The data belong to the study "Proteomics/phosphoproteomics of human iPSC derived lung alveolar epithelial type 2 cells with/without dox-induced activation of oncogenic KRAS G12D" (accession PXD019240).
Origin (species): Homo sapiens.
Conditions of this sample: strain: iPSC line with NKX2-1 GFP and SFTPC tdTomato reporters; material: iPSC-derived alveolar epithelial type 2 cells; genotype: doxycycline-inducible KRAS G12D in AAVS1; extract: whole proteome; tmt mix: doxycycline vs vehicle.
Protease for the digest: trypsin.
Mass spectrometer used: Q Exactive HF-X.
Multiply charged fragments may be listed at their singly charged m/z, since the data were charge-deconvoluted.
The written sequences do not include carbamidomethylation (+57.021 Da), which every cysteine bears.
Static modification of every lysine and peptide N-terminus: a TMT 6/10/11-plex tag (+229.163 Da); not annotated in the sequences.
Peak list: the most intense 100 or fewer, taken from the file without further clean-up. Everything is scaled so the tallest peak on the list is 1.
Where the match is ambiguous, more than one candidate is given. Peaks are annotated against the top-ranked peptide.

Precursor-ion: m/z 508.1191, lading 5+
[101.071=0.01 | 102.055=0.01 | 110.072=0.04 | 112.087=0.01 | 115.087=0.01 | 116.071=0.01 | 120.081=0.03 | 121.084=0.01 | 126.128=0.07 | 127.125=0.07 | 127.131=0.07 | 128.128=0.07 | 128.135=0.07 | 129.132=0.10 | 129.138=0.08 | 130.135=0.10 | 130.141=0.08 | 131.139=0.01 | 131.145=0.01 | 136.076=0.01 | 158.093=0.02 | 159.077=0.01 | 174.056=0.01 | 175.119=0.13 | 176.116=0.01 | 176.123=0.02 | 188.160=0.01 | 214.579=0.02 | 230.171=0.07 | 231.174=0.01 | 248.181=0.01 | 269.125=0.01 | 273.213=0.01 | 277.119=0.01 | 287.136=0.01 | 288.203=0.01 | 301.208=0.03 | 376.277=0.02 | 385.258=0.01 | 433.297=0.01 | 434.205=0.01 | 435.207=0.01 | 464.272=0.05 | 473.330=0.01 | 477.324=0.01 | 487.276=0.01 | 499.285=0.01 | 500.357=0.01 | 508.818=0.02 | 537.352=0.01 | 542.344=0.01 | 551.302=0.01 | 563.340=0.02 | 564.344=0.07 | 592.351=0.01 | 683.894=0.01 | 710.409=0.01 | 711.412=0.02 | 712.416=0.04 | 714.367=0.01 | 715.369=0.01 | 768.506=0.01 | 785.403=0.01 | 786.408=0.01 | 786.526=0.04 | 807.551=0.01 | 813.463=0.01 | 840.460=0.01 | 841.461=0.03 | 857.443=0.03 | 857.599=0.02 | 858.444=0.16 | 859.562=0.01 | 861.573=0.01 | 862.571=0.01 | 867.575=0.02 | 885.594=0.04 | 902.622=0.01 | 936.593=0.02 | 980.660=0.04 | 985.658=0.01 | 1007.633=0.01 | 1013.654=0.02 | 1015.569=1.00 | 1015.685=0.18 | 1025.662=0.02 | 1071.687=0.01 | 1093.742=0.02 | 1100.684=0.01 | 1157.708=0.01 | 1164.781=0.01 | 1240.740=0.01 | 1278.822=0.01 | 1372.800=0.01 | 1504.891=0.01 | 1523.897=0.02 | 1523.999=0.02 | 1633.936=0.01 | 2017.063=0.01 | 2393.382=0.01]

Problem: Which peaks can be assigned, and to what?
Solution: {"175.119": "y1", "768.506": "y4", "867.575": "y5", "980.660": "y6", "1093.742": "y7", "1164.781": "y8", "1278.822": "y9", "301.208": "b1", "786.526": "b4", "885.594": "b5", "1013.654": "b6", "1100.684": "b7", "1157.708": "b8", "1372.800": "b10", "158.093": "y1-NH3", "385.258": "b4-NH3++", "1240.740": "b9-H2O", "273.213": "a1", "857.599": "a5", "985.658": "a6", "101.071": "immonium Q", "110.072": "immonium H", "112.087": "immonium R-NH3", "230.171": "tag ion", "126.128": "tag reporter", "127.125": "tag reporter", "127.131": "tag reporter", "128.128": "tag reporter", "128.135": "tag reporter", "129.132": "tag reporter", "129.138": "tag reporter", "130.135": "tag reporter", "130.141": "tag reporter", "131.139": "tag reporter", "131.145": "tag reporter", "176.123": "y1 M+1", "231.174": "tag ion M+1"}

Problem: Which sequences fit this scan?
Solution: {"AKAGVQSGTNALLVVKHR": "99%"}

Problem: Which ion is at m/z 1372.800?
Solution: mz=1372.800; ion=b10; description=the first 10 residues (AKAGVQSGTN), charge 1+

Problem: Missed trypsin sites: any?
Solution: 2 altogether: after K2 and K16.